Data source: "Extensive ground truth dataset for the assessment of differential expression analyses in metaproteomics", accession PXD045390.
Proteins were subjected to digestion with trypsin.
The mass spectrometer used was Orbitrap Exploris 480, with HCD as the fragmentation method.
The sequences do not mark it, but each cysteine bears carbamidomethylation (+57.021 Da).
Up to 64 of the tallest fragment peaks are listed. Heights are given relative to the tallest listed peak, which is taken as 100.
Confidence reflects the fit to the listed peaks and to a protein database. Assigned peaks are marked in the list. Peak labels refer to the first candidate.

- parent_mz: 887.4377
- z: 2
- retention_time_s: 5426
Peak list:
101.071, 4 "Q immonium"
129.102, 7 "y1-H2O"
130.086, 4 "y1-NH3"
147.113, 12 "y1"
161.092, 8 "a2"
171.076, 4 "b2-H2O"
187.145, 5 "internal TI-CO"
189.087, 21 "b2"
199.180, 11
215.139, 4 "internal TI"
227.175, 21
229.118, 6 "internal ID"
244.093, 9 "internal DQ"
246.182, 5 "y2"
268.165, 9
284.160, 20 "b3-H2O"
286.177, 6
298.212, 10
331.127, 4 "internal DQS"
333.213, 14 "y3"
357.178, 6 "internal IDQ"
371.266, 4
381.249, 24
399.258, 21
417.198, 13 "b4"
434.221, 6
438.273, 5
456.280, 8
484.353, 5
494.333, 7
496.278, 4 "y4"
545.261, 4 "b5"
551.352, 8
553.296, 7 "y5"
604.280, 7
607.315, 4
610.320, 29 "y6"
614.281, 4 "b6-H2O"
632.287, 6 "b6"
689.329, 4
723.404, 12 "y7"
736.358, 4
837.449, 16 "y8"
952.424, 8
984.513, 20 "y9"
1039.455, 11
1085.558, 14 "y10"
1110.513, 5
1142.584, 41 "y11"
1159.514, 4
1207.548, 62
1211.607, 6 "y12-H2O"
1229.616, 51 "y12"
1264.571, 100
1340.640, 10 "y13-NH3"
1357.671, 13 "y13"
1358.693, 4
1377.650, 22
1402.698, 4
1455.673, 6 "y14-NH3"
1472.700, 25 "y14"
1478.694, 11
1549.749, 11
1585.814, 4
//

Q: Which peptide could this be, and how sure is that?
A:
#1 STIDQSGTFNLGGYSVK: confident, 99%

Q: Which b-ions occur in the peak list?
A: b2, b4, b5 and b6.